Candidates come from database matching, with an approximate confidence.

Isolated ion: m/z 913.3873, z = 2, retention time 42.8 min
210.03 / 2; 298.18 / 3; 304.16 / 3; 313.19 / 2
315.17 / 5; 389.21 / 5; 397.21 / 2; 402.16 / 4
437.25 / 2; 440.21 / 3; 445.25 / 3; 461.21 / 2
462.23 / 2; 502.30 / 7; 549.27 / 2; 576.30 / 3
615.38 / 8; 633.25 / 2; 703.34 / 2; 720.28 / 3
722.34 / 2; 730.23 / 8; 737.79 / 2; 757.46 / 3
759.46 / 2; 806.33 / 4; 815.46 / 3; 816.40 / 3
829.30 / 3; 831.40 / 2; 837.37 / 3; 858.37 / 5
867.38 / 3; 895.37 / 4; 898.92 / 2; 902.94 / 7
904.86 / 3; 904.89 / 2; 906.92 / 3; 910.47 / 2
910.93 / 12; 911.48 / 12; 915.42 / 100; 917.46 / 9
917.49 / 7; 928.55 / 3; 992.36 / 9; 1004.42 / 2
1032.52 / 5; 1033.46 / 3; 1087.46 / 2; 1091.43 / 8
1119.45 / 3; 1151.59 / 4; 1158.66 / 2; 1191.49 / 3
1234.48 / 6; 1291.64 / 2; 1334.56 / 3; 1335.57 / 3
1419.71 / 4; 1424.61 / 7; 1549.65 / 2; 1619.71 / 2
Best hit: LTTFEDDEKESEYGY, 80%
Precursor neutral mass: 1824.760 Da
Fragment assignments: b3-H2O at 298.18 | y3 at 402.16 | b4-H2O at 445.25 | y13 2+ at 806.33 | precursor-NH3 2+ at 904.86 | y8 at 1004.42 | y9 at 1119.45 | b10-NH3 at 1191.49 | y10 at 1234.48 | b12 at 1424.61

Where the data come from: The sample derives from Arabidopsis thaliana. The sample: extract: IgG bead affinity purification, in-gel tryptic digest. The proteins had been digested by trypsin. Measurements were performed with maXis as the instrument.